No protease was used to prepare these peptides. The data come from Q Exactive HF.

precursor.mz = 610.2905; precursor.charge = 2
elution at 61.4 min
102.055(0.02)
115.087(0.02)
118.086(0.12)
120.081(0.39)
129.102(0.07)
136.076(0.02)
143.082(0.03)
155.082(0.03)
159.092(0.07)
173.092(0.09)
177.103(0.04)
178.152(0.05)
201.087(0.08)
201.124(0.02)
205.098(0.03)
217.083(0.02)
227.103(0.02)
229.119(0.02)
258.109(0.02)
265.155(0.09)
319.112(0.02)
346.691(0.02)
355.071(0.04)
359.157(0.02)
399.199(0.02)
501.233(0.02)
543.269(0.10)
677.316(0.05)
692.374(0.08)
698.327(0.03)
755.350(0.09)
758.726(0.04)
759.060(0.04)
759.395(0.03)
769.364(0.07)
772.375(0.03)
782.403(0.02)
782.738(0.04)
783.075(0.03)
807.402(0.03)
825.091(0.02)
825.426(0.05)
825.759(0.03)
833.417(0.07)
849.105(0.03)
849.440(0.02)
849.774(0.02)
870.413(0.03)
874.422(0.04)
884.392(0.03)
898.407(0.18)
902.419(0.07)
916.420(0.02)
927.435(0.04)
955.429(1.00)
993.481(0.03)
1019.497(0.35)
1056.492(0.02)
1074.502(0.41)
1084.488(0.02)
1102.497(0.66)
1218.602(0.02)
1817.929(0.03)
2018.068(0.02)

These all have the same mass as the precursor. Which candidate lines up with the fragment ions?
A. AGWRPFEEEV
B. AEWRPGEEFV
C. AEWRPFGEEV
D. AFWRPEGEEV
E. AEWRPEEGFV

Best fit: E
Count of matched b and y ions: 2 for A, 9 for B, 7 for C, 3 for D and 11 for E.

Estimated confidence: near certain
Peak labels: Imm-E at 102.055, y1 at 118.086, Imm-F at 120.081, Imm-W at 159.092, a2 at 173.092, internal GF-CO at 177.103, b2 at 201.087, internal GF at 205.098, internal PE at 227.103, y2 at 265.155, b4 at 543.269, y6 at 677.316, b6 at 769.364, y7 at 833.417, a7 at 870.413, b7 at 898.407, a8 at 927.435, b8 at 955.429, y8 at 1019.497, a9 at 1074.502, b9-H2O at 1084.488, b9 at 1102.497